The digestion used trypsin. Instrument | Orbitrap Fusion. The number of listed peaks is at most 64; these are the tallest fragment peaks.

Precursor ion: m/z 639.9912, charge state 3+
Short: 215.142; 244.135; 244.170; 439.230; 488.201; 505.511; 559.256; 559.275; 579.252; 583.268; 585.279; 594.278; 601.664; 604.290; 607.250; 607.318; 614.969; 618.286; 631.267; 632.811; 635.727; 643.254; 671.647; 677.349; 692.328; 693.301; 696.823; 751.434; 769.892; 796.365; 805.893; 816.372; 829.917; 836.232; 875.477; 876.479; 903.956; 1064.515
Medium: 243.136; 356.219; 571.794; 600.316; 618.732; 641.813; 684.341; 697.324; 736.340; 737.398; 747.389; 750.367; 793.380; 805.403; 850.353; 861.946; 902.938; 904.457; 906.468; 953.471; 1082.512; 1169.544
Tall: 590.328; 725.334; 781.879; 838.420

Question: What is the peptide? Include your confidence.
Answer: {"LEILGDSDAEKFPMQPK": "99%"}

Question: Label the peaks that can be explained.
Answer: a2 at 215.142; b2 at 243.136; y2 at 244.170; b3 at 356.219; y5 at 600.316; y12²⁺ at 696.823; y13²⁺ at 725.334; y6 at 747.389; y14²⁺ at 781.879; y15-NH3²⁺ at 829.917; y15²⁺ at 838.420; y7 at 875.477; y7+i at 876.479; y16²⁺ at 902.938